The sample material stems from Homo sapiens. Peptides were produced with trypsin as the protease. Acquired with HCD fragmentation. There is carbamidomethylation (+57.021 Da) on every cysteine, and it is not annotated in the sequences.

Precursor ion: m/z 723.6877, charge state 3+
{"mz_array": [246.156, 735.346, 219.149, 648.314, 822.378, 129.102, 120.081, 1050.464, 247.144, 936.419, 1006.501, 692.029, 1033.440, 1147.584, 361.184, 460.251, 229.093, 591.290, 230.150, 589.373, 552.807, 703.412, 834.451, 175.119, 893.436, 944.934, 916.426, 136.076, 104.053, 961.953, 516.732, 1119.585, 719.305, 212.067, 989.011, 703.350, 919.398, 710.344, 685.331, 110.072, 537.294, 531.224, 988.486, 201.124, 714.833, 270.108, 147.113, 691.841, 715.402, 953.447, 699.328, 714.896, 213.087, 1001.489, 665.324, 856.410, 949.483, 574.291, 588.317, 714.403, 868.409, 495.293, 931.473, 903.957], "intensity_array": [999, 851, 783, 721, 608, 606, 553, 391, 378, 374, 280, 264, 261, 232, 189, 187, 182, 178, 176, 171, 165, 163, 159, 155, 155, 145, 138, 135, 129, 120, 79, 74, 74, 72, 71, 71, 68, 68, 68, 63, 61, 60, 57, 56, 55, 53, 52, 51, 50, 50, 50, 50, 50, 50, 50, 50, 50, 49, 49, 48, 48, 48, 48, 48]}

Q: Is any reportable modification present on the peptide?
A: Yes. Present: deamidation on N8.

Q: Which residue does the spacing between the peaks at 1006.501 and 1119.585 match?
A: The peaks are 113.084 apart, matching leucine or isoleucine (L/I) with residue mass 113.084.

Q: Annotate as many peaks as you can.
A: immonium M at 104.053, immonium F at 120.081, y1 at 175.119, int(VT) at 201.124, a2 at 219.149, int(NN) at 229.093, int(TK) at 230.150, y2 at 246.156, b2 at 247.144, y3 at 361.184, y4 at 460.251, y10-H2O++ at 516.732, b5 at 589.373, y5 at 591.290, y6 at 648.314, b6 at 703.412, y7 at 735.346, y8 at 822.378, b7 at 834.451, y9-NH3 at 919.398, b8-H2O at 931.473, y9 at 936.419, b8 at 949.483, b18-H2O++ at 953.447, y18++ at 961.953, b9-H2O at 988.486, b9 at 1006.501, y10-NH3 at 1033.440, y10 at 1050.464, b10 at 1119.585

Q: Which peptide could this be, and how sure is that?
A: {"FVTKINMN[Deamidated]GINNSSGMVDAR": "99%"}